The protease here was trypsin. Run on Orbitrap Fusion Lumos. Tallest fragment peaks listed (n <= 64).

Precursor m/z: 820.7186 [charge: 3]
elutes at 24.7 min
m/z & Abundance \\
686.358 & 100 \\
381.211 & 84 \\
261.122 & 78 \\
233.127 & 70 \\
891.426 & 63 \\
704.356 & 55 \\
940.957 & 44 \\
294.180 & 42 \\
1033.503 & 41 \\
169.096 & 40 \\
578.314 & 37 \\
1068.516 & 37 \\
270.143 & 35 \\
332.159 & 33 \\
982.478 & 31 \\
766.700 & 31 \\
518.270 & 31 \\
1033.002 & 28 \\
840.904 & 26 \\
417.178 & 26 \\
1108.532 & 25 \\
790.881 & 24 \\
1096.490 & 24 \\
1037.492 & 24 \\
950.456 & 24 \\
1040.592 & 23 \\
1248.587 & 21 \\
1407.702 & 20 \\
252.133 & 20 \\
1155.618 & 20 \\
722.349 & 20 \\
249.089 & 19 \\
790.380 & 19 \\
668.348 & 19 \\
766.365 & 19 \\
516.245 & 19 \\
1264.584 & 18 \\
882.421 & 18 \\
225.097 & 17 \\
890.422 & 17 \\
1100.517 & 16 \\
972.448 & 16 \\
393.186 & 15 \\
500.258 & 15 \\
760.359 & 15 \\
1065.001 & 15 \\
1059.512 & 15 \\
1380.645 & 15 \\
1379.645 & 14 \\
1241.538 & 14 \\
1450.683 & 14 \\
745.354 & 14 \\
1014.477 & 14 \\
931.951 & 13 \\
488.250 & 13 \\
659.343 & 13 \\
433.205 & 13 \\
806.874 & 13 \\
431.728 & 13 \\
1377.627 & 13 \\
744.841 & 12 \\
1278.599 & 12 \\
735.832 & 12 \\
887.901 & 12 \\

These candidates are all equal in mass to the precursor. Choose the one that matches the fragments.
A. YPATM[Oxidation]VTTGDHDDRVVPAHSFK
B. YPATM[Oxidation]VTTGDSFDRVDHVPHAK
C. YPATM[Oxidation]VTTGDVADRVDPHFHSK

A fits best.

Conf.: 99%
Peak labels:
y2: 294.180
y3: 381.211
y4: 518.270
y6: 686.358
y9: 1040.592
y10: 1155.618
y10²⁺: 578.314
y12: 1407.702
y12²⁺: 704.356
y14²⁺: 790.380
y15²⁺: 840.904
y16²⁺: 891.426
y17²⁺: 940.957
y18²⁺: 1014.477
y19²⁺: 1065.001
y20²⁺: 1100.517
y21³⁺: 766.365
b2: 261.122
b3: 332.159
b4: 433.205
b16²⁺: 887.901
y4-H2O: 500.258
y6-H2O: 668.348
y16-H2O²⁺: 882.421
y17-H2O²⁺: 931.951
y18-CH4SO²⁺: 982.478
y19-CH4SO²⁺: 1033.002
y20-CH4SO²⁺: 1068.516
b5-CH4SO: 516.245
b12-CH4SO: 1241.538
a2: 233.127
int(PA): 169.096
int(HS): 225.097
int(TM[Oxidation]): 249.089
int(PAT-H2O): 252.133
int(PAT): 270.143
int(PAHS): 393.186
int(PATM[Oxidation]): 417.178
y21³⁺ isotope: 766.700
y14²⁺ isotope: 790.881
y19-CH4SO²⁺ isotope: 1033.503
Likely interfering peptide: TPEGM[Oxidation]ASGSFGPTTAGR (2+), giving y7 659.343, y10 950.456, y11 1037.492, y12 1108.532